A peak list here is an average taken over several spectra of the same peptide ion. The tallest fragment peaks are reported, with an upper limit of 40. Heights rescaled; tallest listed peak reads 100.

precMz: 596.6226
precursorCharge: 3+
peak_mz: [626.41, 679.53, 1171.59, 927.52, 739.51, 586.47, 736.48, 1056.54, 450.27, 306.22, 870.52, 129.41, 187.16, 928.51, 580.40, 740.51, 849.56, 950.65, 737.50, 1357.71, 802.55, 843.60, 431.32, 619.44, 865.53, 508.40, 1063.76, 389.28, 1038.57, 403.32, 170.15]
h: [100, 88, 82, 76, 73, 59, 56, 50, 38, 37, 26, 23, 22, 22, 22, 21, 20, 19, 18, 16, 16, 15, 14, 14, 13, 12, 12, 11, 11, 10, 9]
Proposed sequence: LAVFWDEGMLAHDAGR
Conf.: 0.99
Molecular formula: C80H118N22O23S | Intensity explained: 66% | Cleavages seen: 8 of 15
Peaks accounted for: {"626.41": "y6", "679.53": "y12++", "1171.59": "y11", "927.52": "y9", "739.51": "y7", "586.47": "y11++", "1056.54": "y10", "870.52": "y8", "928.51": "y9 13C", "740.51": "y7 13C", "1357.71": "y12", "802.55": "y14++", "431.32": "b4", "1038.57": "y10-H2O", "403.32": "a4"}

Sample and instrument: The analysed material came from Zea mays. Fragmented by HCD. Fragment m/z values are accurate only to about 0.5.